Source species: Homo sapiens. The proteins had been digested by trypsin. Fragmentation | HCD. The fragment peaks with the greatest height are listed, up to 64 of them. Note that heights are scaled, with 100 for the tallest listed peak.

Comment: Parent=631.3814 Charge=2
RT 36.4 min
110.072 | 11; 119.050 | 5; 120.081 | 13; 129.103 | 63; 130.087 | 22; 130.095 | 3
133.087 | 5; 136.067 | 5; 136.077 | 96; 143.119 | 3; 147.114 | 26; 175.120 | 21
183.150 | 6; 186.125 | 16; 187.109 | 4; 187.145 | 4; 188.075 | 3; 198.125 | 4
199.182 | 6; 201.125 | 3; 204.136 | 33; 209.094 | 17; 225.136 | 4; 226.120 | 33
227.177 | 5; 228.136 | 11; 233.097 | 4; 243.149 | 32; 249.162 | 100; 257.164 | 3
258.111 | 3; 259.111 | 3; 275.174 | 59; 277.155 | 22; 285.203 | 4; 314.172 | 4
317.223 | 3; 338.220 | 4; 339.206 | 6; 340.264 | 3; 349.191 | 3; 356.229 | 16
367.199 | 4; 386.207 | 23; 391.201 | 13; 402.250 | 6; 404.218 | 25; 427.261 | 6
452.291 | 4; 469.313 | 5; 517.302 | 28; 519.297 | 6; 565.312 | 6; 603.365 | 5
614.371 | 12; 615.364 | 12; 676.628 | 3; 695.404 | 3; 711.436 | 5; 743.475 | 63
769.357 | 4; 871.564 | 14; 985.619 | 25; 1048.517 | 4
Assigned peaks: 147.11 y1 | 204.14 y2 | 275.17 y3 | 404.22 y4 | 517.30 y5 | 743.48 y7 | 871.56 y8 | 985.62 y9 | 277.16 b2 | 391.20 b3 | 519.30 b4 | 129.10 y1-H2O | 130.09 y1-NH3 | 186.13 y2-H2O | 187.11 y2-NH3 | 257.16 y3-H2O | 386.21 y4-H2O | 614.37 b5-H2O | 249.16 a2 | 199.18 internal IL-CO | 227.18 internal IL | 228.14 internal LN | 243.15 internal NK | 258.11 internal EAG | 314.17 internal IEA | 340.26 internal ILI | 356.23 internal LNK | 427.26 internal LIEA | 136.08 imm. Y
Ranking: {"YLNKILIEAGK": "confident"}
Modifications: none
Calculated monoisotopic mass: 1260.7442 Da
Matched intensity: 77%
From protein: Chloride channel CLIC-like protein 1 (CLCC1, Q96S66)
Location: 100-110
Stretches of unproven order: Y1-L2